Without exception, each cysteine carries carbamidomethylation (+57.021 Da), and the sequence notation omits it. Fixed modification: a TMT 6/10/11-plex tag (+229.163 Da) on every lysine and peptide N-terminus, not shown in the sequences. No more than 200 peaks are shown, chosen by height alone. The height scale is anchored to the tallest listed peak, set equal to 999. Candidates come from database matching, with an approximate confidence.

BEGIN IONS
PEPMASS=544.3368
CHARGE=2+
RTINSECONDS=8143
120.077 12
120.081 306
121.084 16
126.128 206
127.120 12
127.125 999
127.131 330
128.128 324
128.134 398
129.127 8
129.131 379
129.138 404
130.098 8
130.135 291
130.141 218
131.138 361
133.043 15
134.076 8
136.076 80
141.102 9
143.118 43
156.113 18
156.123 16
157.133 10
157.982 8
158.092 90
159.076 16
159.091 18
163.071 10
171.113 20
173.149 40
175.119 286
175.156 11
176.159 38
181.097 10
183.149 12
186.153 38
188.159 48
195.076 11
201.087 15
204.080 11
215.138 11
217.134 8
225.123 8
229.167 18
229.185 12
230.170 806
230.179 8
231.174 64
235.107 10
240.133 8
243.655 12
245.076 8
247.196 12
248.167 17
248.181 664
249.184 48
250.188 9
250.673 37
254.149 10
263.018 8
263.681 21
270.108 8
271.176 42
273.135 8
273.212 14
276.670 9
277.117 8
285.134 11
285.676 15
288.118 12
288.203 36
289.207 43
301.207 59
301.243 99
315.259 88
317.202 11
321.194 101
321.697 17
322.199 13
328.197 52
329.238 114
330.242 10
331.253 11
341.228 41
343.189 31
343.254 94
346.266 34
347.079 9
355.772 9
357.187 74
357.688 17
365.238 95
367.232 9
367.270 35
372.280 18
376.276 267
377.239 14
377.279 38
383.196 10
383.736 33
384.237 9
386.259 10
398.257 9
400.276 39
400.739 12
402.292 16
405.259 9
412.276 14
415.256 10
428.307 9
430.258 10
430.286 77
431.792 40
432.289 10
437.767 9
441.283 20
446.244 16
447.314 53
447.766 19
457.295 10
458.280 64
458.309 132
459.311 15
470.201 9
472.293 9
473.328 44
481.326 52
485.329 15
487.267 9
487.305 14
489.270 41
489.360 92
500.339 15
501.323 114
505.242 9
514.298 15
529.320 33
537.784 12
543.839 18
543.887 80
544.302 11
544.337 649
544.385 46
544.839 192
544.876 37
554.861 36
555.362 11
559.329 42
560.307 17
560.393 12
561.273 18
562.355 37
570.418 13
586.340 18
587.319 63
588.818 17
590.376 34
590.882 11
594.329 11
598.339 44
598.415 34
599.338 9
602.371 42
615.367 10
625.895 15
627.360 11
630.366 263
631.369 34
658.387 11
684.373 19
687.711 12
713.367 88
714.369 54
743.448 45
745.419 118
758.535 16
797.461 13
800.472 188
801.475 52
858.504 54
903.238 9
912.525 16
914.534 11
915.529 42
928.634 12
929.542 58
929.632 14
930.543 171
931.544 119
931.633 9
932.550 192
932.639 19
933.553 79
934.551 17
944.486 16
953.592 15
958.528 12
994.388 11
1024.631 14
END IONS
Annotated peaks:
- 175.119: y1 +R
- 288.203: y2 +L
- 458.309: y4 +LG
- 658.387: y6 +AE
- 745.419: y7 +S
- 343.254: b1 +L
- 430.286: b2 +S
- 501.323: b3 +A
- 630.366: b4 +E
- 743.448: b5 +L
- 800.472: b6 +G
- 158.092: y1-NH3
- 271.176: y2-NH3
- 328.197: y3-NH3
- 441.283: y4-NH3
- 412.276: b2-H2O
- 315.259: a1
- 402.292: a2
- 473.328: a3
- 602.371: a4
- 544.337: precursor++
- 270.108: internal SAE-H2O
- 288.118: internal SAE
- 230.170: cleaved tag
- 126.128: tag reporter
- 127.120: tag reporter
- 127.125: tag reporter
- 127.131: tag reporter
- 128.128: tag reporter
- 128.134: tag reporter
- 129.127: tag reporter
- 129.131: tag reporter
- 129.138: tag reporter
- 130.135: tag reporter
- 130.141: tag reporter
- 131.138: tag reporter
- 231.174: cleaved tag 13C
- 459.311: y4 13C
- 544.839: precursor++ 13C
- 631.369: b4 13C
- 801.475: b6 13C
Interpretation: LSAELGLR, probability 99%
Chemical formula: C45[13C]4H87N12[15N]O14
Share of listed intensity explained: 58%
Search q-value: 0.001
Protein match: Carbohydrate sulfotransferase 3 (CHST3, Q7LGC8)
Residues whose order the peaks leave open: none

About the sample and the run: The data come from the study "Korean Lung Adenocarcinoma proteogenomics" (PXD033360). Sample from Homo sapiens. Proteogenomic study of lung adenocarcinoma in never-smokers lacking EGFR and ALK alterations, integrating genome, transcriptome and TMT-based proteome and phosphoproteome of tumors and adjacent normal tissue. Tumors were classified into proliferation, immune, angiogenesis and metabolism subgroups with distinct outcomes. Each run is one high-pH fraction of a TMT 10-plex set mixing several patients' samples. Recorded for this sample: material: lung tissue; clinical group: never-smoker lung adenocarcinoma without EGFR or ALK alteration; extract: tryptic peptides, high-pH reversed-phase fraction, global proteome; fraction: 4. Peptides were generated by digestion with trypsin. Data were collected with HCD fragmentation on Q Exactive.